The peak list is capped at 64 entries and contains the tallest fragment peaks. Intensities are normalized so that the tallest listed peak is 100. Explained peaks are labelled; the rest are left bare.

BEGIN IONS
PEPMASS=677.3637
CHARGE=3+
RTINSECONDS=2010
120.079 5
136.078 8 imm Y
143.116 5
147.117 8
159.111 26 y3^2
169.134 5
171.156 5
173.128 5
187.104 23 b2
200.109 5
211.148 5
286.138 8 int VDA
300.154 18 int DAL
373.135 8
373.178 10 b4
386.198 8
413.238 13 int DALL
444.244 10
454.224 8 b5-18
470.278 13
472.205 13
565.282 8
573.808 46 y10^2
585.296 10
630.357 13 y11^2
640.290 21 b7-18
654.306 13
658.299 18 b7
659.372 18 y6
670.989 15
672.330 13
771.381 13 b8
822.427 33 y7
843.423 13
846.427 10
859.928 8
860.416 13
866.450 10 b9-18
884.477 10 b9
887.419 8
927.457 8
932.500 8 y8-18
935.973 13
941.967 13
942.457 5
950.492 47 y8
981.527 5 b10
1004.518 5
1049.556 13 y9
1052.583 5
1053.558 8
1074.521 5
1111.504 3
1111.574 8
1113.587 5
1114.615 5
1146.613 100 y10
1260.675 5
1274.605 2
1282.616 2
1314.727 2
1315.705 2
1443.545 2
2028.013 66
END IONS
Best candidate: SVDAVDALLPVQYNLDAVK, 0.99
Elemental formula: C91H148N22O30 | Error: -1.9 ppm | Precursor neutral mass: 2029.069 Da

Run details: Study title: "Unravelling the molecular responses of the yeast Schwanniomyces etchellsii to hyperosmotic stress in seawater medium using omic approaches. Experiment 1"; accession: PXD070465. Experimental condition: organism: Schwanniomyces etchellsii; strain: CECT 11406; material: yeast cells. The digestion used trypsin. Instrument | TripleTOF 6600+.